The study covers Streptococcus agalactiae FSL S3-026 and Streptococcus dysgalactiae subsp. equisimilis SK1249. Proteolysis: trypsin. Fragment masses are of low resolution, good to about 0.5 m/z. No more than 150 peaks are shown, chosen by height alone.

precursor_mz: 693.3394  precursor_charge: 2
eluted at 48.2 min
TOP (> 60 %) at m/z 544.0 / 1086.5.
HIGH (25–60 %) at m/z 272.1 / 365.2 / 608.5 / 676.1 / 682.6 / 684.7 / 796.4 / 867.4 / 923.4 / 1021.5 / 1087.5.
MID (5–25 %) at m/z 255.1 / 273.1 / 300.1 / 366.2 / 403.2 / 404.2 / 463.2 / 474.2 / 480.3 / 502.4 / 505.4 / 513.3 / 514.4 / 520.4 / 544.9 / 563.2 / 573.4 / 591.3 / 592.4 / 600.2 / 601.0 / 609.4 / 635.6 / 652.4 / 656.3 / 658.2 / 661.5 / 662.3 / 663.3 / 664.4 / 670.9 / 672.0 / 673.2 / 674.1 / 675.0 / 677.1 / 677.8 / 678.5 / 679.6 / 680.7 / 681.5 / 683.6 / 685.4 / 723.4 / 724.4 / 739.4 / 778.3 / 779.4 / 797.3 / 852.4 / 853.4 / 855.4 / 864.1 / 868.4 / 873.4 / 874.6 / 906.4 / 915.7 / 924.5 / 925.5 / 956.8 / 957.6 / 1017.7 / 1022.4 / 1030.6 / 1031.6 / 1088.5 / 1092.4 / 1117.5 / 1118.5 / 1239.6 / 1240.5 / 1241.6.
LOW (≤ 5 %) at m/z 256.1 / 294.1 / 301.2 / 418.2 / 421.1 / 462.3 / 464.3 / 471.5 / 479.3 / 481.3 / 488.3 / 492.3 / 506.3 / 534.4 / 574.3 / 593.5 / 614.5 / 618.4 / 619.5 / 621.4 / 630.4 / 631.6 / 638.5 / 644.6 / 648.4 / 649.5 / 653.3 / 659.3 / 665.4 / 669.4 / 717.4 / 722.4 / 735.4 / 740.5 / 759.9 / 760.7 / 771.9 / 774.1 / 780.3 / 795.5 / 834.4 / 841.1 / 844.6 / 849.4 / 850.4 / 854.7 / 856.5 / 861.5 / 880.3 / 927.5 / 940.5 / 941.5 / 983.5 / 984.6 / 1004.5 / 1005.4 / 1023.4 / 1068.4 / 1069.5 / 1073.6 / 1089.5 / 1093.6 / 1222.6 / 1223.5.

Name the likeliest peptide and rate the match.
- WIYAEDKDAFK | very strong, 99%

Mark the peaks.
272.1 [a2], 294.1 [y2], 300.1 [b2], 365.2 [y3], 366.2 [y3 iso1], 463.2 [b3], 464.3 [b3 iso1], 480.3 [y4], 481.3 [y4 iso1], 544.0 [y9^2+], 591.3 [y5-NH3 or y10-H2O^2+], 608.5 [y5], 609.4 [y5 iso1], 684.7 [precursor-H2O^2+], 723.4 [y6], 724.4 [y6 iso1], 778.3 [b6], 779.4 [b6 iso1], 834.4 [y7-H2O], 852.4 [y7], 853.4 [y7 iso1], 923.4 [y8], 924.5 [y8 iso1], 1021.5 [b8], 1022.4 [b8 iso1], 1086.5 [y9], 1087.5 [y9 iso1], 1092.4 [b9], 1093.6 [b9 iso1], 1222.6 [b10-NH3], 1239.6 [b10]

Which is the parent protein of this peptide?
DUF1310 domain-containing protein (AX245_09975, A0A0E1EJD8, Streptococcus agalactiae), residues 51 to 61 (other genes whose proteins hold it: 1).